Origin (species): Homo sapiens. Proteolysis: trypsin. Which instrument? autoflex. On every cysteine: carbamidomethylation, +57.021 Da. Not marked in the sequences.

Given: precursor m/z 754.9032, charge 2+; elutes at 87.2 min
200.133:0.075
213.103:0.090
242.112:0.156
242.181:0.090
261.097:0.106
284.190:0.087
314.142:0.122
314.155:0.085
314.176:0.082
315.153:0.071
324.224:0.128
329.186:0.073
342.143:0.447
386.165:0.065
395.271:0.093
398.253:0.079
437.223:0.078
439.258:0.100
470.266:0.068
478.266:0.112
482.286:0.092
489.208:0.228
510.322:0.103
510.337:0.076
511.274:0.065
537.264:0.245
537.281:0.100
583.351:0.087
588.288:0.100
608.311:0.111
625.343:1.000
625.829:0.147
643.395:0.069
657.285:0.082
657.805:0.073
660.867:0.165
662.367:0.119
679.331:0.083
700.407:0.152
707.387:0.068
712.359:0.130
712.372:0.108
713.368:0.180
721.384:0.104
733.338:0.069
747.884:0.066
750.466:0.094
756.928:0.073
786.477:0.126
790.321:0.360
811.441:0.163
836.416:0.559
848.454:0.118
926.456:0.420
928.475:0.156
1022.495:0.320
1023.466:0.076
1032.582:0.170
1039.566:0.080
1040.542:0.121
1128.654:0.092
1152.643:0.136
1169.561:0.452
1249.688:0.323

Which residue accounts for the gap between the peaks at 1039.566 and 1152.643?
The difference is 113.077, which corresponds to leucine or isoleucine (L/I), residue mass 113.084.

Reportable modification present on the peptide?
The answer is no.

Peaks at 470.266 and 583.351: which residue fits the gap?
Spacing 113.085 -> leucine or isoleucine (L/I), residue mass 113.084.

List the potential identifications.
- STAPLLDVFSSMLK | 0.99

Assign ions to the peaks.
242.112 [b3-H2O], 439.258 [int PLLD], 470.266 [b5], 478.266 [y4], 511.274 [y9-H2O++], 583.351 [b6], 625.343 [y11++], 660.867 [y12++], 712.372 [y6], 811.441 [y7], 926.456 [y8], 1039.566 [y9], 1152.643 [y10], 1249.688 [y11]

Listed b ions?
b5 and b6.

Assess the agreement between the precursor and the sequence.
From the calculated m/z, 754.9051, an error of -2.5 ppm follows.

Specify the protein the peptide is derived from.
Death-inducer obliterator 1 (DIDO1, Q9BTC0), residues 825 to 838.

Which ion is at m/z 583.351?
m/z 583.351 is b6: the first 6 residues (STAPLL), charge 1+.